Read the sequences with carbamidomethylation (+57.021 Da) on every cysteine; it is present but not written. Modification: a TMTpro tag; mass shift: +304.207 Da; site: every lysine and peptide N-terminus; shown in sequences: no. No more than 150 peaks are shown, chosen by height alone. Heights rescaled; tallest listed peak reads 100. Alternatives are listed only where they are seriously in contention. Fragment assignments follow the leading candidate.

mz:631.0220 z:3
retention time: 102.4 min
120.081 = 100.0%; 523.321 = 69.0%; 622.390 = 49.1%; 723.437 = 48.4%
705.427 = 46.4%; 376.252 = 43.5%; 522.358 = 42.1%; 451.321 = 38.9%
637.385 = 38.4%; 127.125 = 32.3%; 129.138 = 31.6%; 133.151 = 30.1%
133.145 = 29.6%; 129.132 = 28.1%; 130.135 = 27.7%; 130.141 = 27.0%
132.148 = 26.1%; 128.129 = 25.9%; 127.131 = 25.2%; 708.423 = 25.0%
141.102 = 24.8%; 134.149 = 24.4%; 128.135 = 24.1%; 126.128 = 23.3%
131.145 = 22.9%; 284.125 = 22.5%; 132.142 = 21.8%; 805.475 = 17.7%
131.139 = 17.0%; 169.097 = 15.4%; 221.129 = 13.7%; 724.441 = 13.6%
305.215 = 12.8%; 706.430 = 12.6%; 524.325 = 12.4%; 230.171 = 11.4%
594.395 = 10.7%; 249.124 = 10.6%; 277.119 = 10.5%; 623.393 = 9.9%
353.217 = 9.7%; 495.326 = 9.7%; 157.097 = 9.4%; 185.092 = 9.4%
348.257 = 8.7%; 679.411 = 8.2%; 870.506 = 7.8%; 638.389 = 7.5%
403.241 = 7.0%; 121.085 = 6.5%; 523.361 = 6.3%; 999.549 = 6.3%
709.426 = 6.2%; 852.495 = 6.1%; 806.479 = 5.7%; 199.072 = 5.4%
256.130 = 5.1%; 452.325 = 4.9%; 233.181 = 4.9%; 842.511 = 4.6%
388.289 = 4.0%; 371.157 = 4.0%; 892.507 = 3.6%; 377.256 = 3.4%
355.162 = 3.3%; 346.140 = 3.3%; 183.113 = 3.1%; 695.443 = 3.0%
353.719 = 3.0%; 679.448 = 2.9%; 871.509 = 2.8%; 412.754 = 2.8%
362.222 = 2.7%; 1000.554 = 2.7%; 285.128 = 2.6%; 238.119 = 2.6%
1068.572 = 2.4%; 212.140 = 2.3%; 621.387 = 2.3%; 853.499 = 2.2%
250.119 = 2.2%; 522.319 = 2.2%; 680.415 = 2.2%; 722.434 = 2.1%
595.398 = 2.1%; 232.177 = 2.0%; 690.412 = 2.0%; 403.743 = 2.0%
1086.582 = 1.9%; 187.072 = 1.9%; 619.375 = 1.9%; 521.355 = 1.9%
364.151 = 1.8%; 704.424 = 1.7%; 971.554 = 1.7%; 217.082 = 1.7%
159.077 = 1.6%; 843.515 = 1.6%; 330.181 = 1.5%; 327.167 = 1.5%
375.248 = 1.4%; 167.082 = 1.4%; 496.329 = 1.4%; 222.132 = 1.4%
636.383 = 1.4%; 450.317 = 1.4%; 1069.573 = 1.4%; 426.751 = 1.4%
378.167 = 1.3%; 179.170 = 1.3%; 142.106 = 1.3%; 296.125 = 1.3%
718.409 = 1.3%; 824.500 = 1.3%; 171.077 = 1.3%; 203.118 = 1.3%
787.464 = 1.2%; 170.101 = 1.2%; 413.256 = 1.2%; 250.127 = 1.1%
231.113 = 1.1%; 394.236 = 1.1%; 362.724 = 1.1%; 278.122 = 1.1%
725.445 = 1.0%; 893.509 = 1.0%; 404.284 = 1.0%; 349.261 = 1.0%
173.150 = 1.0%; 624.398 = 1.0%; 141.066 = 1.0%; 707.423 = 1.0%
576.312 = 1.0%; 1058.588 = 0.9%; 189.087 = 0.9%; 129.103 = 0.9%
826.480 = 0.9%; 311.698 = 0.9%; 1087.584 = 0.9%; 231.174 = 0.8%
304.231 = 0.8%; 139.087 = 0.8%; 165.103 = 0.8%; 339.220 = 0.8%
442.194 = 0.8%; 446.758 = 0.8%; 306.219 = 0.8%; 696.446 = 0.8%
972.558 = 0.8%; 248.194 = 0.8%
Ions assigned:
522.36: y2
451.32: y1
637.39: y3
127.13: tag reporter
129.14: tag reporter
133.15: tag reporter
133.15: tag reporter
129.13: tag reporter
130.14: tag reporter
130.14: tag reporter
132.15: tag reporter
128.13: tag reporter
127.13: tag reporter
708.42: y4
134.15: tag reporter
128.14: tag reporter
126.13: tag reporter
131.15: tag reporter
132.14: tag reporter
805.48: b5
131.14: tag reporter
305.22: whole tag
638.39: y3 isotope
403.24: b5++
523.36: y2 isotope
999.55: y6
709.43: y4 isotope
806.48: b5 isotope
452.33: y1 isotope
892.51: b6
1000.55: y6 isotope
1068.57: y7-H2O
690.41: y4-H2O
403.74: b5++ isotope
1086.58: y7
619.38: y3-H2O
1069.57: y7-H2O isotope
787.46: b5-H2O
394.24: b5-H2O++
893.51: b6 isotope
1087.58: y7 isotope
446.76: b6++
306.22: whole tag isotope
Peptide call: RSVSASYQADAK, 0.98
Monoisotopic mass: 1890.0456 Da; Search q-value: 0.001; Observed mass: 1890.044 Da

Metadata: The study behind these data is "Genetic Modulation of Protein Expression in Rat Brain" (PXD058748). Material from Rattus norvegicus was analysed. Sample details: material: whole brain. The protein sample was treated with trypsin for digestion. Instrument used: Orbitrap Fusion. Fragmentation used: HCD.